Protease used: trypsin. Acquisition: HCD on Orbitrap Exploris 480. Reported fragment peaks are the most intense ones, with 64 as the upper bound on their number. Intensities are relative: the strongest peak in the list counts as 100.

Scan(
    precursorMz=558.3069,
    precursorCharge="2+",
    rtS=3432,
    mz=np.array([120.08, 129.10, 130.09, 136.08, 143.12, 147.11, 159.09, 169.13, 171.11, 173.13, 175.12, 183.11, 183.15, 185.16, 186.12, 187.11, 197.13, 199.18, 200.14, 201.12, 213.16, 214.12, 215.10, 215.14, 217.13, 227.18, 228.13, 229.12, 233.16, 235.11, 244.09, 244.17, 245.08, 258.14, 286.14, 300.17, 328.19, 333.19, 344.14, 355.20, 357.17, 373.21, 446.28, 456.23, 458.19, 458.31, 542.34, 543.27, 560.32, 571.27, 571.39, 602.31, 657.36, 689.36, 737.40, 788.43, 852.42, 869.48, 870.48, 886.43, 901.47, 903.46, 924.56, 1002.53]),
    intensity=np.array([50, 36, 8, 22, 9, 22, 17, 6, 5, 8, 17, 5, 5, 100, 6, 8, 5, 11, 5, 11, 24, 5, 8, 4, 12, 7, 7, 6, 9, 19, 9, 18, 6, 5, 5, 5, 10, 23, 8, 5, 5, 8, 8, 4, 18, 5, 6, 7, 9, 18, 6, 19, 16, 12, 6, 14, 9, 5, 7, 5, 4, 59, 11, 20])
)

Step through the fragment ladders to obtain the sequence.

Precursor: m/z 558.3069; charge: 2+; neutral mass: 1114.599 Da.

y ladder from the C-terminus, baseline water + proton = 19.018:
y1 147.11: +128.09 = K
y2 333.19: +186.08 = W
y3 446.28: +113.09 = L/I
y4 560.32: +114.04 = N
y5 689.36: +129.04 = E
y6 788.43: +99.07 = V
y7 903.46: +115.03 = D
y8 1002.53: +99.07 = V
The gap from the last y ion to the whole peptide (MH+) is 113.08, which corresponds to L/I

The b ladder begins at 1.007 (a proton) and is read from the N-terminus:
b2 213.16: +212.15 = possibly L/I + V
b3 328.19: +115.03 = D

IVDVENLWK matches; calculated mass 1114.602 Da. The masses do not tell L from I, so that choice is not read from the ladders.

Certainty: near certain
Fragment ions: 147.11 = y(1) +K, 333.19 = y(2) +W, 446.28 = y(3) +L, 560.32 = y(4) +N, 689.36 = y(5) +E, 788.43 = y(6) +V, 903.46 = y(7) +D, 1002.53 = y(8) +V, 213.16 = b(2) +IV, 328.19 = b(3) +D, 129.10 = y(1)-H2O, 130.09 = y(1)-NH3, 886.43 = y(7)-NH3, 185.16 = a(2), 344.14 = internal DVE, 458.19 = internal DVEN, 159.09 = imm W